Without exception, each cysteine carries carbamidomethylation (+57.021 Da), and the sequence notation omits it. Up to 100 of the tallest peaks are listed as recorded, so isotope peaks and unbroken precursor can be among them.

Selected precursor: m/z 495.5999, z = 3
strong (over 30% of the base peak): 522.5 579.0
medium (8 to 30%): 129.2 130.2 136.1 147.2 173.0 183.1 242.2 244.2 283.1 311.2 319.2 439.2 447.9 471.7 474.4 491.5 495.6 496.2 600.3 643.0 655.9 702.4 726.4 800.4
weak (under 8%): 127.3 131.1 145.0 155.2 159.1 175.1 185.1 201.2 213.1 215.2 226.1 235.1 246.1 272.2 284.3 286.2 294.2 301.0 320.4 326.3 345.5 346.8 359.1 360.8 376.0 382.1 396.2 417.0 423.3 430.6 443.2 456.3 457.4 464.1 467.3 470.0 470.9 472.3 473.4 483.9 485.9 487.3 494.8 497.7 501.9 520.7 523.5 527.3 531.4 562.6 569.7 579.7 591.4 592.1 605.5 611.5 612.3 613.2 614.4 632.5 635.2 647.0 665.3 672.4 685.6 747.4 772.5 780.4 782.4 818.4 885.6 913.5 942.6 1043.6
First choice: EAGAITGGPRPFSPK
Assignment confidence: almost certain
Monoisotopic mass: 1483.7783 Da | Precursor error: -0.3 ppm | Bond coverage: 7 of 14 | Precursor neutral mass: 1483.778 Da | Order taken from the database: E1-A2, G3-A4, G8-S13
Annotation: 147.2 [y(1)] | 244.2 [y(2)] | 885.6 [y(8)] | 942.6 [y(9)] | 471.7 [y(9)^2] | 1043.6 [y(10)] | 522.5 [y(10)^2] | 579.0 [y(11)^2] | 643.0 [y(13)^2] | 201.2 [b(2)] | 600.3 [b(7)] | 129.2 [y(1)-H2O] | 183.1 [b(2)-H2O] | 311.2 [b(4)-H2O] | 173.0 [a(2)]

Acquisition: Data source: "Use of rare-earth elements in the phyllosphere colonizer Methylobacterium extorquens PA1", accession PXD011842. The specimen is from Methylorubrum extorquens PA1. Experimental condition: strain: PA1; material: bacterial cells. Protease used: trypsin. MS2 spectra: HCD, acquired on Orbitrap Fusion. Fragment masses are of low resolution, good to about 0.5 m/z.